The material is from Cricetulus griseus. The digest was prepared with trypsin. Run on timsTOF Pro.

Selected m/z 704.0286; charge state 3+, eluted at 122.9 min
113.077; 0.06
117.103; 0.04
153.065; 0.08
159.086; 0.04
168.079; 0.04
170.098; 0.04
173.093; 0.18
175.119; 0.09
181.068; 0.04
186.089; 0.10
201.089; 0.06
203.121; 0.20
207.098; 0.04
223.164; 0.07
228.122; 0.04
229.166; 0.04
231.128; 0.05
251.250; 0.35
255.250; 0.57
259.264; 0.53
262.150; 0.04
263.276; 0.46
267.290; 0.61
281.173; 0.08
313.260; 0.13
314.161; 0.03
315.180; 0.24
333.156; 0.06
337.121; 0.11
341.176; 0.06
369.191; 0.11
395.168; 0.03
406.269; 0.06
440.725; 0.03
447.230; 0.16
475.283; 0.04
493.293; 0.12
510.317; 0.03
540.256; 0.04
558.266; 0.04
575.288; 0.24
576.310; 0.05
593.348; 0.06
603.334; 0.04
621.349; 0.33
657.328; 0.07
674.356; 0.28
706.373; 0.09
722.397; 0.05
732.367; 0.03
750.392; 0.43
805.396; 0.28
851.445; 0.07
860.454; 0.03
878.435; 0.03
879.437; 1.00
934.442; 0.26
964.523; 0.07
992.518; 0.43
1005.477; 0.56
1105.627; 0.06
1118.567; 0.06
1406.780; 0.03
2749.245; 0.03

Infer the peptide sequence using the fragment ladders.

The precursor has m/z 704.0286 and charge 3+, which gives a neutral mass of 2109.064 Da.

y series read C-terminus first; origin at water plus a proton (19.018):
y1 175.119: +156.101 = R
y2 262.150: +87.031 = S
y4 447.230: +185.080 = maybe A + N, or G + Q; order not shown
y5 575.288: +128.058 = Q
y6 674.356: +99.068 = V
y7 805.396: +131.040 = M
y8 934.442: +129.046 = E
y9 1005.477: +71.035 = A
y10 1118.567: +113.090 = L/I
Difference between MH+ and the last y ion: 991.50 = an open gap

b series, read from the N-terminus, starting from a proton (1.007):
b2 493.293: +492.286 = maybe G + M, or S + T, after taking off the terminal +304.21; order not shown
b3 621.349: +128.056 = Q
b4 750.392: +129.043 = E
b5 879.437: +129.045 = E
b6 992.518: +113.081 = L/I

Result: (492.286 Da)QEELLAEMVQ(185.080 Da)SR, incomplete where a mass is shown. I and L are not distinguished.

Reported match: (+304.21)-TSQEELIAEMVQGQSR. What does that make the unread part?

492.286 = (+304.21)-TS (calculated 492.287)
185.080 = GQ (calculated 185.080)
Its calculated mass is 2109.070 Da, and the precursor gives 2109.064.

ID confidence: 0.99
Interpreted peaks: 879.437 (b5); 1005.477 (y9); 992.518 (b6); 750.392 (b4); 621.349 (b3); 805.396 (y7); 674.356 (y6); 934.442 (y8); 575.288 (y5); 447.230 (y4); 493.293 (b2); 186.089 (QG internal); 175.119 (y1); 657.328 (y6-17); 964.523 (a6); 851.445 (a5); 1118.567 (y10); 722.397 (a4); 558.266 (y5-17); 262.150 (y2); 475.283 (b2-18); 603.334 (b3-18)